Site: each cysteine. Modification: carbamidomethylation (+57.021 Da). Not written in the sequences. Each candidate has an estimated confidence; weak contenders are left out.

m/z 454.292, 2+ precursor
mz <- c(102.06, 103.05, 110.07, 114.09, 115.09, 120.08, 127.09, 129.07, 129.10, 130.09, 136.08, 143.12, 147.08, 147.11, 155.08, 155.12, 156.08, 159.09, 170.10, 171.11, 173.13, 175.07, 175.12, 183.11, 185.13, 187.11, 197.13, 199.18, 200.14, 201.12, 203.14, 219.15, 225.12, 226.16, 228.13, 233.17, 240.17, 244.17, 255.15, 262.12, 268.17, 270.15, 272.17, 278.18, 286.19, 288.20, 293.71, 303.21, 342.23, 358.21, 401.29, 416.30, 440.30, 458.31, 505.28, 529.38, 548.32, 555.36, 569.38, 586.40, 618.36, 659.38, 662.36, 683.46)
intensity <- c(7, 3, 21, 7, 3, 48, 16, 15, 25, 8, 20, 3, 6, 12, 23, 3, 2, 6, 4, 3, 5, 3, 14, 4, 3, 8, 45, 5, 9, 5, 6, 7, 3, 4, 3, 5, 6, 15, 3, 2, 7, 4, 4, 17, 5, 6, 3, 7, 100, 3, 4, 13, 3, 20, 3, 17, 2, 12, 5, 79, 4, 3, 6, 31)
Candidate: [-17.0265]-QIPGLIRK
How sure: firm, 99%
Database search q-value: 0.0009; From protein: Extracellular matrix protein 1 (ECM1, F6QYS3); Neutral mass: 906.569 Da; Residues whose order the peaks leave open: Q1-I2
Ion assignments: {"127.09": "int(PG-CO)", "129.10": "y1-H2O", "130.09": "y1-NH3", "143.12": "int(GL-CO)", "147.11": "y1", "155.08": "int(PG)", "171.11": "int(GL)", "197.13": "a2", "225.12": "b2", "268.17": "int(IPG)", "286.19": "y2-NH3", "293.71": "y5 2+", "303.21": "y2", "342.23": "y6 2+", "416.30": "y3", "440.30": "int(GLIR)", "529.38": "y4", "569.38": "y5-NH3", "586.40": "y5", "683.46": "y6"}

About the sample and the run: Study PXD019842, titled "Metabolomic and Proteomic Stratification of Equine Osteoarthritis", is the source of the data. This one is from Equus caballus. Cleavage enzyme: trypsin. Recorded on Q Exactive.